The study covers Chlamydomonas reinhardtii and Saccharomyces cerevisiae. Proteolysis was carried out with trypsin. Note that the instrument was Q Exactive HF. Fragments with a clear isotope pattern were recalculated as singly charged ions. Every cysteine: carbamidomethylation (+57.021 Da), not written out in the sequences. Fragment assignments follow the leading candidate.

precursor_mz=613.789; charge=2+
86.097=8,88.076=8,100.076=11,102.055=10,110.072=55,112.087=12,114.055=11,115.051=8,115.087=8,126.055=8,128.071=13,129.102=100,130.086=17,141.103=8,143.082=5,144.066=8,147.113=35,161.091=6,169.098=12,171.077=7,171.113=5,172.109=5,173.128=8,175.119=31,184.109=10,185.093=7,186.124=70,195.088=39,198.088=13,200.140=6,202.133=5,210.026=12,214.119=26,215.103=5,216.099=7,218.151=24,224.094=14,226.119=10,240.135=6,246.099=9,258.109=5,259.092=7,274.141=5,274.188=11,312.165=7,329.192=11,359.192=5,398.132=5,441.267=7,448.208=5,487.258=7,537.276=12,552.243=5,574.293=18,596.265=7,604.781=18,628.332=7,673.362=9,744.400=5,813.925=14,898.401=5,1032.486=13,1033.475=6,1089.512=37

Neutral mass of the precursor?
That works out to 1225.563 Da: (m/z − 1.00728) × 2.

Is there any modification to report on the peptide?
Nope.

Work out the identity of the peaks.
[(110.072, "Imm-H"), (195.088, "b2+"), (1089.512, "y11+"), (175.119, "y1+"), (604.781, "precursor-H2O++"), (574.293, "y6+"), (1032.486, "y10+"), (112.087, "Imm-R-NH3"), (329.192, "y3+"), (673.362, "y7+"), (487.258, "y5+"), (312.165, "y3-NH3+"), (744.400, "y8+")]

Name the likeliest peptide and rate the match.
HGCQAVSGTPGR (0.99)